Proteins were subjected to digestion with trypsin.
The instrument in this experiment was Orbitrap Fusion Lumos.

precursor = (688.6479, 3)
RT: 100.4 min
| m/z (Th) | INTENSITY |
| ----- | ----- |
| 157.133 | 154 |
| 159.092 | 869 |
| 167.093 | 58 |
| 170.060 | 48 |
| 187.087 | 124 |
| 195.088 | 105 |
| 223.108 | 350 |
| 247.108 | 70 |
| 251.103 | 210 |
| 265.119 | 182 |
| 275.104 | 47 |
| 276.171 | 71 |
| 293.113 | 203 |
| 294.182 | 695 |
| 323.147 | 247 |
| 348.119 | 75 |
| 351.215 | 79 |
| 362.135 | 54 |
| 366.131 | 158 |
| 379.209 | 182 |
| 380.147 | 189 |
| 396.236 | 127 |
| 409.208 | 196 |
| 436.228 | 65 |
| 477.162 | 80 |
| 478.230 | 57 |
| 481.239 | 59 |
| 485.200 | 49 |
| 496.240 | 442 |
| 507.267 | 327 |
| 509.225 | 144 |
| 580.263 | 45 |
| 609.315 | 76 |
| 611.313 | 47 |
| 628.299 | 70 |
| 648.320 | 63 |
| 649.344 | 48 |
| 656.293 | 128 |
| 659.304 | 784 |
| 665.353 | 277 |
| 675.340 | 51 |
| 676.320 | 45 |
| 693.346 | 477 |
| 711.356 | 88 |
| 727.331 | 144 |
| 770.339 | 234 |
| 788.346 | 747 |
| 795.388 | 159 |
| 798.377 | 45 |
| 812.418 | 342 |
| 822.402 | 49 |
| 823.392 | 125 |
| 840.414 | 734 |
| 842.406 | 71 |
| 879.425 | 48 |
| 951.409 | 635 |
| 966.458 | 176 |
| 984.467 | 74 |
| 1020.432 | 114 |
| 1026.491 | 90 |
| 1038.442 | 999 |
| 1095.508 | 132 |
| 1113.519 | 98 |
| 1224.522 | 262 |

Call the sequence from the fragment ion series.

The precursor ion (m/z 688.6479, charge 3+) has a neutral mass of 2062.922 Da.

Take water plus a proton (19.018) as the start and read the y series from the C-terminus:
y2 294.182: +275.164 = a gap that could be F + K
y3 409.208: +115.026 = D
y4 496.240: +87.032 = S
y5 659.304: +163.064 = Y
y6 788.346: +129.042 = E
y7 951.409: +163.063 = Y
y8 1038.442: +87.033 = S
y9 1224.522: +186.080 = W
Remainder from the last y ion to MH+: 839.41 = a gap that this step does not resolve

b series, N-terminal end first, starting from the mass of a proton (1.007):
b(n) 379.209: +378.202 = a gap that this step does not resolve
b(n) 507.267: +128.058 = Q
b(n) 693.346: +186.079 = W
b(n) 840.414: +147.068 = F
b(n) 1026.491: +186.077 = W
b(n) 1113.519: +87.028 = S

That gives <378.202>QWFWSYEYSD<275.164>; these steps do not settle the rest.

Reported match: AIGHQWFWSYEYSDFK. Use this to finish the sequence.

AIGH weighs 378.202, for the gap of 378.202.
FK weighs 275.163, for the gap of 275.164.
The peptide's calculated mass is 2062.921 Da.

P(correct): 99%
Assignments:
a2 157.133
immonium W 159.092
int(GH-CO) 167.093
int(GH) 195.088
int(SY-CO) 223.108
int(SY) 251.103
int(YE-CO) 265.119
int(YE-H2O) 275.104
y2-H2O 276.171
int(YE) 293.113
y2 294.182
int(GHQ) 323.147
int(YSD-H2O) 348.119
a4 351.215
int(SYE-H2O) 362.135
int(YSD) 366.131
b4 379.209
int(SYE) 380.147
y3 409.208
int(IGHQ) 436.228
y4-H2O 478.230
y4 496.240
b5 507.267
int(GHQW) 509.225
y5 659.304
a6 665.353
b6-H2O 675.340
b6-NH3 676.320
b6 693.346
y6-H2O 770.339
y6 788.346
a7 812.418
b7-H2O 822.402
b7-NH3 823.392
b7 840.414
y7 951.409
y8-H2O 1020.432
b8 1026.491
y8 1038.442
b9-H2O 1095.508
b9 1113.519
y9 1224.522